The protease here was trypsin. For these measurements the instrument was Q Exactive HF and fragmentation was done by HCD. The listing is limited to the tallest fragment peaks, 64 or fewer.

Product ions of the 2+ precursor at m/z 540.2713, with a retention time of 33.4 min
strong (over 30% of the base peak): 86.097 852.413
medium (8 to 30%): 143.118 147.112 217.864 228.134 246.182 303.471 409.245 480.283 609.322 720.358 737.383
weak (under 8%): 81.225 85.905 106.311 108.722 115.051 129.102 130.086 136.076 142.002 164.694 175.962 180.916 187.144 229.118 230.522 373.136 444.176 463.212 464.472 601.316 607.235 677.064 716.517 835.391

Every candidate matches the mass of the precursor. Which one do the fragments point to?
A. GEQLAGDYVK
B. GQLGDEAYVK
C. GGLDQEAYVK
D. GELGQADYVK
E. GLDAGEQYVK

(C)

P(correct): 0.99
Explained peaks:
147.11  y_1
246.18  y_2
409.25  y_3
480.28  y_4
609.32  y_5
737.38  y_6
852.41  y_7
115.05  b_2
228.13  b_3
129.10  y_1-H2O
130.09  y_1-NH3
720.36  y_6-NH3
835.39  y_7-NH3
229.12  internal LD
373.14  internal DQE
444.18  internal DQEA
86.10  Imm-L/I
136.08  Imm-Y